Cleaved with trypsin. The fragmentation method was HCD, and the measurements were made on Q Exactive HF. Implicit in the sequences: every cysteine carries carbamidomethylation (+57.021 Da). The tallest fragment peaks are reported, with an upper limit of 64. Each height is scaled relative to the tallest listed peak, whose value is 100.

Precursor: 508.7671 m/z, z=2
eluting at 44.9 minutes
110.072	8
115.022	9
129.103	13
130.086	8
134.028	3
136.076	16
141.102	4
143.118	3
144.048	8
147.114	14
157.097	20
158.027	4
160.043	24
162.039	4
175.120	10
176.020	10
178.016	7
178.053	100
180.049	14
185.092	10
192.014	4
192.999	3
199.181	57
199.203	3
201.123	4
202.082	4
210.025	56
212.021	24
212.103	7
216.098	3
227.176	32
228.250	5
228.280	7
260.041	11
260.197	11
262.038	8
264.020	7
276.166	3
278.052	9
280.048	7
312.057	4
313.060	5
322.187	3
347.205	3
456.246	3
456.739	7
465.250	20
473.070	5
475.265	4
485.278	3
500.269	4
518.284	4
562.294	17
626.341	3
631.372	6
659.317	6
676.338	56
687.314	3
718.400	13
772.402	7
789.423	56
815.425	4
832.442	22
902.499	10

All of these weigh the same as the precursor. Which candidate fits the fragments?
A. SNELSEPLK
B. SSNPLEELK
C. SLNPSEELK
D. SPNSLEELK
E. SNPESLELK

D

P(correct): 99%
Labelled peaks: [(147.11, "y1"), (260.20, "y2"), (518.28, "y4"), (631.37, "y5"), (718.40, "y6"), (832.44, "y7"), (465.25, "y8²⁺"), (185.09, "b2"), (129.10, "y1-H2O"), (130.09, "y1-NH3"), (500.27, "y4-H2O"), (815.43, "y7-NH3"), (456.25, "y8-H2O²⁺"), (456.74, "y8-NH3²⁺"), (157.10, "a2")]
Likely also present: LLINSQATR, 2+, precursor 508.30. Ions: y1 175.12, b2 227.18, y2 276.17, y3 347.21, y4 475.27, y5 562.29, y6 676.34, y7 789.42